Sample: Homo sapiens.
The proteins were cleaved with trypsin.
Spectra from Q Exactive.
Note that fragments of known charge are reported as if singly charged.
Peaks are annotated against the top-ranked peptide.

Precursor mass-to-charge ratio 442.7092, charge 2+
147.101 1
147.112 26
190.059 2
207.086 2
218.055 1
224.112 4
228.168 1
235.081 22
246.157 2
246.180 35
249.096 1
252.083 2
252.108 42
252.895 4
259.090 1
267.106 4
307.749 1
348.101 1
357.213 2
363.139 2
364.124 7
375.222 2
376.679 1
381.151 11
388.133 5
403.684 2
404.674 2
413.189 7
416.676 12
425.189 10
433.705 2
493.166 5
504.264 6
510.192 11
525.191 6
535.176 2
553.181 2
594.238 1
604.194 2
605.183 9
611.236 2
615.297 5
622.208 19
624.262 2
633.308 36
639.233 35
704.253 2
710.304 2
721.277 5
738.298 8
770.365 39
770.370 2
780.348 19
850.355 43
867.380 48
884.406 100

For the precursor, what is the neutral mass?
Multiplying (m/z − 1.00728) by 2 gives a neutral mass of 883.404 Da.

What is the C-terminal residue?
K, that is, lysine.

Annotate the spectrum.
147.112 y_1
224.112 a_2
228.168 y_2-H2O
235.081 b_2-NH3
246.180 y_2
249.096 internal-HE-H2O
252.108 b_2
259.090 internal-EE
267.106 internal-HE
357.213 y_3-H2O
363.139 b_3-H2O
364.124 b_3-NH3
375.222 y_3
376.679 y_6-H2O++
381.151 b_3
388.133 internal-EEE
433.705 precursor-H2O++
493.166 b_4-NH3
504.264 y_4
510.192 b_4
525.191 internal-HEEE
611.236 a_5
615.297 y_5-H2O
622.208 b_5-NH3
633.308 y_5
639.233 b_5
710.304 a_6
721.277 b_6-NH3
738.298 b_6
770.370 y_6
884.406 precursor

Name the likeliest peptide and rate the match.
NHEEEVK
How sure: 0.99

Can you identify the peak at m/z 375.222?
Identity of m/z 375.222: y_3 - the last 3 residues (EVK), charge 1+.

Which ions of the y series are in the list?
y1, y2, y3, y4, y5 and y6.

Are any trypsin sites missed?
Missed cleavages: none.

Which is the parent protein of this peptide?
Keratin, type I cytoskeletal 18 (KRT18, P05783), residues 216 to 222.